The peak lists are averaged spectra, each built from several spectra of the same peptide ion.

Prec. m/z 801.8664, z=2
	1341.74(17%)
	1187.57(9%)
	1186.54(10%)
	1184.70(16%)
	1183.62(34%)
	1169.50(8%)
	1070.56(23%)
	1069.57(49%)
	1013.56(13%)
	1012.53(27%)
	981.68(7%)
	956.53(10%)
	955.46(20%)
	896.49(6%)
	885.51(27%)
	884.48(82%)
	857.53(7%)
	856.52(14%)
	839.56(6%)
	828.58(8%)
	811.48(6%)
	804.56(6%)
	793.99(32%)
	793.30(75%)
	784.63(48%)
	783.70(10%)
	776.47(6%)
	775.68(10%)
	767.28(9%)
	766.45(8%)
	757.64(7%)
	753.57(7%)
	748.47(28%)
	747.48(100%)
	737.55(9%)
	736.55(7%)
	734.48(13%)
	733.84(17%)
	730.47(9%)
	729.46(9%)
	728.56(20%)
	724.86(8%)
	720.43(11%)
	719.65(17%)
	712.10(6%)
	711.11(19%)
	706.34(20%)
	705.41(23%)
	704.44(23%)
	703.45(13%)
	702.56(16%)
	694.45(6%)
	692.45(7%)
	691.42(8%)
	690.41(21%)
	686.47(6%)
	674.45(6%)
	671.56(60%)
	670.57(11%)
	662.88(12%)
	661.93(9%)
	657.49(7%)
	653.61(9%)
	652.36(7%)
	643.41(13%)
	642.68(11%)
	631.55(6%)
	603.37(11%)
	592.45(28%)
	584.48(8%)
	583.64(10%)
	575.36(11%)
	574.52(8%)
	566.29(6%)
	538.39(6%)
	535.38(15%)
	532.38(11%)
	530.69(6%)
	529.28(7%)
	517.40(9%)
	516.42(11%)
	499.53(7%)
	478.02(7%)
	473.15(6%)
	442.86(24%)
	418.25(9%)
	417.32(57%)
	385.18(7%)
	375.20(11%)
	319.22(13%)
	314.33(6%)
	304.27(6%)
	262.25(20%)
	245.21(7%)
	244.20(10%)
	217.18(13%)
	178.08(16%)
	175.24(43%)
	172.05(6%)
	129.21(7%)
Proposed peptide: FNGTNGGAHGSADLER 0.99
Modifications: none
Intensity explained: 58%
Fragment ions:
| m/z | ion |
|---|---|
| 175.24 | y(1) +R |
| 304.27 | y(2) +E |
| 417.32 | y(3) +L |
| 532.38 | y(4) +D |
| 603.37 | y(5) +A |
| 690.41 | y(6) +S |
| 747.48 | y(7) +G |
| 884.48 | y(8) +H |
| 442.86 | y(8)++ |
| 955.46 | y(9) +A |
| 1012.53 | y(10) +G |
| 1069.57 | y(11) +G |
| 535.38 | y(11)++ |
| 1183.62 | y(12) +N |
| 592.45 | y(12)++ |
| 1341.74 | y(14) +GT |
| 671.56 | y(14)++ |
| 728.56 | y(15)++ +N |
| 262.25 | b(2) +FN |
| 319.22 | b(3) +G |
| 856.52 | b(9) |
| 1186.54 | b(13) |
| 244.20 | b(2)-H2O |
| 839.56 | b(9)-NH3 |
| 896.49 | b(10)-NH3 |
| 1169.50 | b(13)-NH3 |
| 793.30 | p-H2O++ |
| 418.25 | y(3) iso1 |
| 691.42 | y(6) iso1 |
| 748.47 | y(7) iso1 |
| 857.53 | b(9) iso1 |
| 885.51 | y(8) iso1 |
| 956.53 | y(9) iso1 |
| 1013.56 | y(10) iso1 |
| 1070.56 | y(11) iso1 |
| 1184.70 | y(12) iso1 |
| 1187.57 | b(13) iso1 |

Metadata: The sample comes from Zea mays. The spectra were recorded with HCD fragmentation. Low-resolution MS/MS; allow 0.5 m/z on fragment masses.